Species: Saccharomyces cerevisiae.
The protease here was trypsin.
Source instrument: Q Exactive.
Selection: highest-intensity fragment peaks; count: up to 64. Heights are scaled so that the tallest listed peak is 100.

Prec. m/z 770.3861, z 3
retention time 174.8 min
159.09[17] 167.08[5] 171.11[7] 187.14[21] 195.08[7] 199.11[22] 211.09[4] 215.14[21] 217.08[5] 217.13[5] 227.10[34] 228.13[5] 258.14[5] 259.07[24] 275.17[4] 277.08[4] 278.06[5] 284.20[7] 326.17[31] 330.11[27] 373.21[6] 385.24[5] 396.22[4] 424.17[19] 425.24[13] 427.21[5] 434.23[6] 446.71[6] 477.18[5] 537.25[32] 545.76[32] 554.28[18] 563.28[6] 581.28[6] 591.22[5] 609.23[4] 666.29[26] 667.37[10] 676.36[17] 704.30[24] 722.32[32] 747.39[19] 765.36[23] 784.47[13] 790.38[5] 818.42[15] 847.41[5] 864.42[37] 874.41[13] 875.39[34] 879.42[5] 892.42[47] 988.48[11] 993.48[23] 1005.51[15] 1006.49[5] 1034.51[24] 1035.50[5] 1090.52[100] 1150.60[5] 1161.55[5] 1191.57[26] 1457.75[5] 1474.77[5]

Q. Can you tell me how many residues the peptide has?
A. 20 residues long.

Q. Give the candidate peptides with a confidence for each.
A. EM(ox)AFNLLGLLTPEVVELC(mmts)QK - 0.90

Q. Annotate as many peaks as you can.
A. 1090.52 (y9), 892.42 (b8), 864.42 (y7), 227.10 (internal PE), 875.39 (b8-NH3), 545.76 (y9^2), 722.32 (b6), 537.25 (y4), 326.17 (internal PEV), 330.11 (b3-H2O), 1191.57 (y10), 666.29 (y5), 704.30 (b6-H2O), 259.07 (b2-H2O), 993.48 (y8), 765.36 (y6), 199.11 (internal TP), 215.14 (internal LT), 187.14 (internal LT-CO), 424.17 (y3), 554.28 (internal PEVVE), 1005.51 (b9), 425.24 (internal PEVV), 874.41 (b8-H2O), 988.48 (b9-NH3), 171.11 (internal LG), 284.20 (internal LLG), 477.18 (b4-H2O), 1457.75 (y13-NH3), 591.22 (b5-H2O), 278.06 (internal C(mmts)Q), 427.21 (internal TPEV), 385.24 (internal GLLT), 258.14 (y2-NH3), 847.41 (y7-NH3), 1474.77 (y13), 228.13 (internal NL), 277.08 (b2), 609.23 (b5), 275.17 (y2)

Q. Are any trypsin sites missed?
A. Missed cleavages: none.

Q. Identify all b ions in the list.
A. b2, b5, b6, b8 and b9.

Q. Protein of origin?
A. Fatty acid synthase subunit alpha (FAS2, P19097), residues 900 to 919.

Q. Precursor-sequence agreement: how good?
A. The mass error is -6.6 ppm, as the calculated m/z is 770.3912.